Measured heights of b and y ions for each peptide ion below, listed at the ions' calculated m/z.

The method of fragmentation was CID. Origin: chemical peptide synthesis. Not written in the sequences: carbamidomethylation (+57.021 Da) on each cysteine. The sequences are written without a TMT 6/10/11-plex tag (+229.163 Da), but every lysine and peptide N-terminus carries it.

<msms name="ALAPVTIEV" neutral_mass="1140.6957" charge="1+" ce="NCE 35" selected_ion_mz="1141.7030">
<peaks>
  <pt mass="414.291" int="290" annotation="b(2)"/>
  <pt mass="485.328" int="779" annotation="b(3)"/>
  <pt mass="582.381" int="90" annotation="b(4)"/>
  <pt mass="657.382" int="150" annotation="y(6)"/>
  <pt mass="681.450" int="460" annotation="b(5)"/>
  <pt mass="728.419" int="50" annotation="y(7)"/>
  <pt mass="782.497" int="599" annotation="b(6)"/>
  <pt mass="841.503" int="20" annotation="y(8)"/>
  <pt mass="895.581" int="819" annotation="b(7)"/>
  <pt mass="1024.624" int="999" annotation="b(8)"/>
</peaks>
</msms>

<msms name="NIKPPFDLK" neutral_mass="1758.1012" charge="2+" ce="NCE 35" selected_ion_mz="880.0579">
<peaks>
  <pt mass="344.213" int="80" annotation="b(1)"/>
  <pt mass="376.276" int="110" annotation="y(1)"/>
  <pt mass="456.308" int="20" annotation="b(4)++"/>
  <pt mass="457.297" int="90" annotation="b(2)"/>
  <pt mass="473.284" int="60" annotation="y(6)++"/>
  <pt mass="489.360" int="599" annotation="y(2)"/>
  <pt mass="578.368" int="10" annotation="b(6)++"/>
  <pt mass="604.387" int="50" annotation="y(3)"/>
  <pt mass="635.882" int="170" annotation="b(7)++"/>
  <pt mass="651.913" int="90" annotation="y(7)++"/>
  <pt mass="692.424" int="30" annotation="b(8)++"/>
  <pt mass="708.455" int="80" annotation="y(8)++"/>
  <pt mass="751.455" int="40" annotation="y(4)"/>
  <pt mass="814.555" int="999" annotation="b(3)"/>
  <pt mass="848.508" int="110" annotation="y(5)"/>
  <pt mass="911.608" int="20" annotation="b(4)"/>
  <pt mass="945.561" int="999" annotation="y(6)"/>
  <pt mass="1155.729" int="30" annotation="b(6)"/>
  <pt mass="1270.756" int="490" annotation="b(7)"/>
  <pt mass="1302.819" int="100" annotation="y(7)"/>
  <pt mass="1383.840" int="50" annotation="b(8)"/>
  <pt mass="1415.903" int="20" annotation="y(8)"/>
</peaks>
</msms>

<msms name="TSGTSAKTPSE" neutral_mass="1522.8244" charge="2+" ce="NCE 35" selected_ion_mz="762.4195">
<peaks>
  <pt mass="235.092" int="10" annotation="y(2)"/>
  <pt mass="331.218" int="70" annotation="b(1)"/>
  <pt mass="332.145" int="50" annotation="y(3)"/>
  <pt mass="418.250" int="80" annotation="b(2)"/>
  <pt mass="431.248" int="10" annotation="y(6)++"/>
  <pt mass="433.193" int="40" annotation="y(4)"/>
  <pt mass="475.271" int="50" annotation="b(3)"/>
  <pt mass="525.287" int="10" annotation="y(8)++"/>
  <pt mass="546.327" int="410" annotation="b(7)++"/>
  <pt mass="576.319" int="130" annotation="b(4)"/>
  <pt mass="597.314" int="999" annotation="y(10)++"/>
  <pt mass="645.377" int="60" annotation="b(9)++"/>
  <pt mass="663.351" int="100" annotation="b(5)"/>
  <pt mass="688.893" int="450" annotation="b(10)++"/>
  <pt mass="734.388" int="80" annotation="b(6)"/>
  <pt mass="790.451" int="100" annotation="y(5)"/>
  <pt mass="861.488" int="70" annotation="y(6)"/>
  <pt mass="948.520" int="90" annotation="y(7)"/>
  <pt mass="1049.568" int="60" annotation="y(8)"/>
  <pt mass="1091.646" int="50" annotation="b(7)"/>
  <pt mass="1106.589" int="70" annotation="y(9)"/>
  <pt mass="1192.694" int="70" annotation="b(8)"/>
  <pt mass="1193.621" int="170" annotation="y(10)"/>
</peaks>
</msms>

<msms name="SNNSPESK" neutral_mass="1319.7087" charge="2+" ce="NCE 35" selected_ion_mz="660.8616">
<peaks>
  <pt mass="317.202" int="100" annotation="b(1)"/>
  <pt mass="345.205" int="10" annotation="y(4)++"/>
  <pt mass="376.276" int="170" annotation="y(1)"/>
  <pt mass="431.245" int="140" annotation="b(2)"/>
  <pt mass="463.308" int="709" annotation="y(2)"/>
  <pt mass="502.764" int="20" annotation="y(7)++"/>
  <pt mass="545.288" int="999" annotation="b(3)"/>
  <pt mass="592.350" int="60" annotation="y(3)"/>
  <pt mass="632.320" int="609" annotation="b(4)"/>
  <pt mass="689.403" int="969" annotation="y(4)"/>
  <pt mass="729.373" int="20" annotation="b(5)"/>
  <pt mass="776.435" int="380" annotation="y(5)"/>
  <pt mass="858.415" int="519" annotation="b(6)"/>
  <pt mass="890.478" int="140" annotation="y(6)"/>
  <pt mass="945.448" int="110" annotation="b(7)"/>
  <pt mass="1004.521" int="180" annotation="y(7)"/>
</peaks>
</msms>

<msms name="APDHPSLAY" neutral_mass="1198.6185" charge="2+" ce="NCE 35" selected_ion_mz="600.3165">
<peaks>
  <pt mass="301.207" int="20" annotation="b(1)"/>
  <pt mass="325.677" int="80" annotation="b(4)++"/>
  <pt mass="374.203" int="30" annotation="b(5)++"/>
  <pt mass="417.719" int="190" annotation="b(6)++"/>
  <pt mass="453.234" int="10" annotation="y(4)"/>
  <pt mass="474.261" int="280" annotation="b(7)++"/>
  <pt mass="509.780" int="999" annotation="b(8)++"/>
  <pt mass="513.287" int="130" annotation="b(3)"/>
  <pt mass="550.287" int="250" annotation="y(5)"/>
  <pt mass="650.346" int="549" annotation="b(4)"/>
  <pt mass="687.346" int="20" annotation="y(6)"/>
  <pt mass="834.431" int="10" annotation="b(6)"/>
  <pt mass="899.426" int="10" annotation="y(8)"/>
</peaks>
</msms>

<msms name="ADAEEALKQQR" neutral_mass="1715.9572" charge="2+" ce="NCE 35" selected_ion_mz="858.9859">
<peaks>
  <pt mass="301.207" int="50" annotation="b(1)"/>
  <pt mass="303.178" int="20" annotation="y(2)"/>
  <pt mass="416.234" int="420" annotation="b(2)"/>
  <pt mass="431.236" int="50" annotation="y(3)"/>
  <pt mass="487.271" int="110" annotation="b(3)"/>
  <pt mass="551.333" int="70" annotation="y(7)++"/>
  <pt mass="616.314" int="240" annotation="b(4)"/>
  <pt mass="643.871" int="50" annotation="b(8)++"/>
  <pt mass="651.372" int="999" annotation="y(9)++"/>
  <pt mass="707.901" int="80" annotation="b(9)++"/>
  <pt mass="708.886" int="100" annotation="y(10)++"/>
  <pt mass="745.357" int="270" annotation="b(5)"/>
  <pt mass="771.930" int="200" annotation="b(10)++"/>
  <pt mass="788.494" int="120" annotation="y(4)"/>
  <pt mass="816.394" int="130" annotation="b(6)"/>
  <pt mass="901.578" int="100" annotation="y(5)"/>
  <pt mass="929.478" int="80" annotation="b(7)"/>
  <pt mass="972.615" int="290" annotation="y(6)"/>
  <pt mass="1101.658" int="200" annotation="y(7)"/>
  <pt mass="1230.700" int="80" annotation="y(8)"/>
  <pt mass="1286.736" int="70" annotation="b(8)"/>
  <pt mass="1301.737" int="500" annotation="y(9)"/>
  <pt mass="1414.794" int="50" annotation="b(9)"/>
  <pt mass="1416.764" int="110" annotation="y(10)"/>
  <pt mass="1542.853" int="140" annotation="b(10)"/>
</peaks>
</msms>

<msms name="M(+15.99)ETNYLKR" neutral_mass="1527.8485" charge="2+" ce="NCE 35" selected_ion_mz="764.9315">
<peaks>
  <pt mass="377.206" int="138" annotation="b(1)"/>
  <pt mass="461.787" int="172" annotation="y(5)++"/>
  <pt mass="506.248" int="379" annotation="b(2)"/>
  <pt mass="512.311" int="517" annotation="y(6)++"/>
  <pt mass="532.377" int="207" annotation="y(2)"/>
  <pt mass="576.832" int="103" annotation="y(7)++"/>
  <pt mass="607.296" int="172" annotation="b(3)"/>
  <pt mass="645.461" int="379" annotation="y(3)"/>
  <pt mass="677.876" int="344" annotation="b(7)++"/>
  <pt mass="721.339" int="999" annotation="b(4)"/>
  <pt mass="808.524" int="172" annotation="y(4)"/>
  <pt mass="884.402" int="34" annotation="b(5)"/>
  <pt mass="922.567" int="276" annotation="y(5)"/>
  <pt mass="997.486" int="69" annotation="b(6)"/>
  <pt mass="1023.615" int="792" annotation="y(6)"/>
  <pt mass="1152.657" int="448" annotation="y(7)"/>
  <pt mass="1354.744" int="517" annotation="b(7)"/>
</peaks>
</msms>

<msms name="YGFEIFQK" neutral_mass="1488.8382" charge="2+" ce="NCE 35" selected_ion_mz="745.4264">
<peaks>
  <pt mass="376.276" int="904" annotation="y(1)"/>
  <pt mass="393.234" int="428" annotation="b(1)"/>
  <pt mass="450.255" int="238" annotation="b(2)"/>
  <pt mass="504.334" int="380" annotation="y(2)"/>
  <pt mass="597.323" int="333" annotation="b(3)"/>
  <pt mass="651.403" int="856" annotation="y(3)"/>
  <pt mass="726.366" int="999" annotation="b(4)"/>
  <pt mass="764.487" int="619" annotation="y(4)"/>
  <pt mass="839.450" int="714" annotation="b(5)"/>
  <pt mass="893.529" int="333" annotation="y(5)"/>
  <pt mass="986.518" int="380" annotation="b(6)"/>
  <pt mass="1040.598" int="238" annotation="y(6)"/>
  <pt mass="1097.619" int="809" annotation="y(7)"/>
  <pt mass="1114.577" int="571" annotation="b(7)"/>
</peaks>
</msms>

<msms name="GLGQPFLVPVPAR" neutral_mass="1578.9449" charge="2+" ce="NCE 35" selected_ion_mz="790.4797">
<peaks>
  <pt mass="287.192" int="160" annotation="b(1)"/>
  <pt mass="343.209" int="160" annotation="y(3)"/>
  <pt mass="376.245" int="190" annotation="y(7)++"/>
  <pt mass="400.276" int="300" annotation="b(2)"/>
  <pt mass="442.277" int="50" annotation="y(4)"/>
  <pt mass="449.779" int="30" annotation="y(8)++"/>
  <pt mass="457.297" int="200" annotation="b(3)"/>
  <pt mass="539.330" int="559" annotation="y(5)"/>
  <pt mass="562.335" int="80" annotation="y(10)++"/>
  <pt mass="585.356" int="659" annotation="b(4)"/>
  <pt mass="638.398" int="150" annotation="y(6)"/>
  <pt mass="647.388" int="70" annotation="y(12)++"/>
  <pt mass="682.409" int="90" annotation="b(5)"/>
  <pt mass="751.482" int="100" annotation="y(7)"/>
  <pt mass="829.477" int="100" annotation="b(6)"/>
  <pt mass="898.551" int="90" annotation="y(8)"/>
  <pt mass="942.561" int="360" annotation="b(7)"/>
  <pt mass="995.604" int="999" annotation="y(9)"/>
  <pt mass="1041.629" int="709" annotation="b(8)"/>
  <pt mass="1123.662" int="50" annotation="y(10)"/>
  <pt mass="1138.682" int="20" annotation="b(9)"/>
  <pt mass="1180.684" int="290" annotation="y(11)"/>
  <pt mass="1237.751" int="260" annotation="b(10)"/>
  <pt mass="1293.768" int="90" annotation="y(12)"/>
  <pt mass="1334.803" int="30" annotation="b(11)"/>
  <pt mass="1405.840" int="70" annotation="b(12)"/>
</peaks>
</msms>

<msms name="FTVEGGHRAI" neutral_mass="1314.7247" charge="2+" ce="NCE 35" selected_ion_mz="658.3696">
<peaks>
  <pt mass="277.164" int="20" annotation="y(5)++"/>
  <pt mass="359.240" int="60" annotation="y(3)"/>
  <pt mass="377.239" int="220" annotation="b(1)"/>
  <pt mass="470.254" int="40" annotation="y(9)++"/>
  <pt mass="478.286" int="180" annotation="b(2)"/>
  <pt mass="479.253" int="160" annotation="b(7)++"/>
  <pt mass="496.299" int="60" annotation="y(4)"/>
  <pt mass="553.320" int="60" annotation="y(5)"/>
  <pt mass="557.304" int="999" annotation="b(8)++"/>
  <pt mass="577.355" int="180" annotation="b(3)"/>
  <pt mass="592.822" int="480" annotation="b(9)++"/>
  <pt mass="610.342" int="979" annotation="y(6)"/>
  <pt mass="706.397" int="759" annotation="b(4)"/>
  <pt mass="739.385" int="180" annotation="y(7)"/>
  <pt mass="763.419" int="80" annotation="b(5)"/>
  <pt mass="820.440" int="220" annotation="b(6)"/>
  <pt mass="838.453" int="180" annotation="y(8)"/>
  <pt mass="939.501" int="500" annotation="y(9)"/>
  <pt mass="957.499" int="120" annotation="b(7)"/>
</peaks>
</msms>

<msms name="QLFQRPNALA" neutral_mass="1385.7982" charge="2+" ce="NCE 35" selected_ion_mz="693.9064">
<peaks>
  <pt mass="358.229" int="612" annotation="b(1)"/>
  <pt mass="451.774" int="347" annotation="b(5)++"/>
  <pt mass="471.313" int="428" annotation="b(2)"/>
  <pt mass="485.272" int="143" annotation="y(5)"/>
  <pt mass="500.301" int="71" annotation="b(6)++"/>
  <pt mass="515.296" int="10" annotation="y(9)++"/>
  <pt mass="557.322" int="449" annotation="b(7)++"/>
  <pt mass="592.841" int="632" annotation="b(8)++"/>
  <pt mass="618.381" int="438" annotation="b(3)"/>
  <pt mass="641.373" int="347" annotation="y(6)"/>
  <pt mass="649.383" int="999" annotation="b(9)++"/>
  <pt mass="746.440" int="418" annotation="b(4)"/>
  <pt mass="769.432" int="224" annotation="y(7)"/>
  <pt mass="902.541" int="265" annotation="b(5)"/>
  <pt mass="916.500" int="612" annotation="y(8)"/>
  <pt mass="999.594" int="10" annotation="b(6)"/>
  <pt mass="1029.584" int="764" annotation="y(9)"/>
  <pt mass="1113.637" int="31" annotation="b(7)"/>
  <pt mass="1184.674" int="41" annotation="b(8)"/>
</peaks>
</msms>

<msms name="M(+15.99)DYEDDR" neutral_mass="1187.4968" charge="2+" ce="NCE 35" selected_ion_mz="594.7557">
<peaks>
  <pt mass="175.119" int="210" annotation="y(1)"/>
  <pt mass="290.146" int="979" annotation="y(2)"/>
  <pt mass="349.143" int="10" annotation="y(5)++"/>
  <pt mass="377.206" int="30" annotation="b(1)"/>
  <pt mass="405.173" int="80" annotation="y(3)"/>
  <pt mass="406.656" int="30" annotation="y(6)++"/>
  <pt mass="492.233" int="210" annotation="b(2)"/>
  <pt mass="534.215" int="70" annotation="y(4)"/>
  <pt mass="655.296" int="30" annotation="b(3)"/>
  <pt mass="697.279" int="320" annotation="y(5)"/>
  <pt mass="784.339" int="80" annotation="b(4)"/>
  <pt mass="812.306" int="50" annotation="y(6)"/>
  <pt mass="899.365" int="999" annotation="b(5)"/>
  <pt mass="1014.392" int="200" annotation="b(6)"/>
</peaks>
</msms>

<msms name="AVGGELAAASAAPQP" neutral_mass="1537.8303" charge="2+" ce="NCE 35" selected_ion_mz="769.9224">
<peaks>
  <pt mass="341.182" int="380" annotation="y(3)"/>
  <pt mass="412.219" int="100" annotation="y(4)"/>
  <pt mass="570.288" int="40" annotation="y(6)"/>
  <pt mass="641.325" int="20" annotation="y(7)"/>
  <pt mass="643.361" int="10" annotation="b(5)"/>
  <pt mass="712.362" int="90" annotation="y(8)"/>
  <pt mass="827.482" int="20" annotation="b(7)"/>
  <pt mass="898.520" int="40" annotation="b(8)"/>
  <pt mass="969.557" int="100" annotation="b(9)"/>
  <pt mass="1056.589" int="40" annotation="b(10)"/>
  <pt mass="1127.626" int="120" annotation="b(11)"/>
  <pt mass="1198.663" int="999" annotation="b(12)"/>
</peaks>
</msms>

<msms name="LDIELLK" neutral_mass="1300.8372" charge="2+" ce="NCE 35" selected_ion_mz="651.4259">
<peaks>
  <pt mass="343.254" int="180" annotation="b(1)"/>
  <pt mass="376.276" int="470" annotation="y(1)"/>
  <pt mass="458.281" int="999" annotation="b(2)"/>
  <pt mass="489.360" int="260" annotation="y(2)"/>
  <pt mass="571.365" int="190" annotation="b(3)"/>
  <pt mass="602.444" int="390" annotation="y(3)"/>
  <pt mass="700.408" int="390" annotation="b(4)"/>
  <pt mass="731.486" int="330" annotation="y(4)"/>
  <pt mass="813.492" int="300" annotation="b(5)"/>
  <pt mass="844.570" int="749" annotation="y(5)"/>
  <pt mass="926.576" int="260" annotation="b(6)"/>
  <pt mass="959.597" int="370" annotation="y(6)"/>
</peaks>
</msms>